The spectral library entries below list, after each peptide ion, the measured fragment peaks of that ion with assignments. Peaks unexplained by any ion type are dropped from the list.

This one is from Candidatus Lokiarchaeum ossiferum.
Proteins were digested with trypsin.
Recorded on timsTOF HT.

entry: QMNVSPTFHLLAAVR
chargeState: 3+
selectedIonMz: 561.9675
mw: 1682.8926
peak_list:
- [356.140, 0.095, "b(3)-H2O"]
- [357.118, 0.354, "b(3)-NH3"]
- [374.146, 0.098, "b(3)"]
- [390.246, 0.080, "y(7)^2+"]
- [416.257, 0.200, "y(4)"]
- [456.189, 0.077, "b(4)-NH3"]
- [463.783, 0.128, "y(8)^2+"]
- [512.741, 0.088, "b(9)-H2O^2+"]
- [514.302, 0.080, "y(9)^2+"]
- [529.347, 0.497, "y(5)"]
- [542.238, 0.102, "b(5)-H2O"]
- [555.970, 0.161, "parent-H2O^3+"]
- [556.300, 0.270, "parent-NH3^3+"]
- [606.348, 1.000, "y(11)^2+"]
- [642.430, 0.932, "y(6)"]
- [703.892, 0.069, "y(13)-H2O^2+"]
- [779.487, 0.513, "y(7)"]
- [887.406, 0.121, "b(8)-H2O"]
- [926.559, 0.098, "y(8)"]
- [1124.660, 0.067, "y(10)"]
- [1211.690, 0.188, "y(11)"]
Conf.: 99%

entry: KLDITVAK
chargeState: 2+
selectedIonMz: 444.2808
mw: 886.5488
peak_list:
- [218.148, 0.115, "y(2)"]
- [224.173, 0.073, "b(2)-H2O"]
- [312.154, 0.097, "internal-DIT-H2O"]
- [317.217, 0.053, "y(3)"]
- [330.165, 0.179, "internal-DIT"]
- [340.188, 0.036, "b(3)-NH3"]
- [342.201, 0.028, "internal-LDI"]
- [357.210, 0.146, "b(3)"]
- [418.261, 0.091, "y(4)"]
- [435.772, 0.186, "parent-NH3^2+"]
- [453.273, 0.077, "b(4)-NH3"]
- [470.294, 0.113, "b(4)"]
- [513.344, 0.037, "y(5)-H2O"]
- [531.353, 0.213, "y(5)"]
- [543.347, 0.041, "a(5)"]
- [553.341, 0.058, "b(5)-H2O"]
- [554.319, 0.049, "b(5)-NH3"]
- [571.343, 0.217, "b(5)"]
- [628.362, 0.050, "y(6)-H2O"]
- [642.419, 0.163, "a(6)"]
- [646.378, 0.742, "y(6)"]
- [652.404, 0.106, "b(6)-H2O"]
- [670.414, 0.120, "b(6)"]
- [724.424, 0.035, "b(7)-NH3"]
- [741.456, 0.127, "b(7)"]
- [759.464, 1.000, "y(7)"]
Conf.: 99%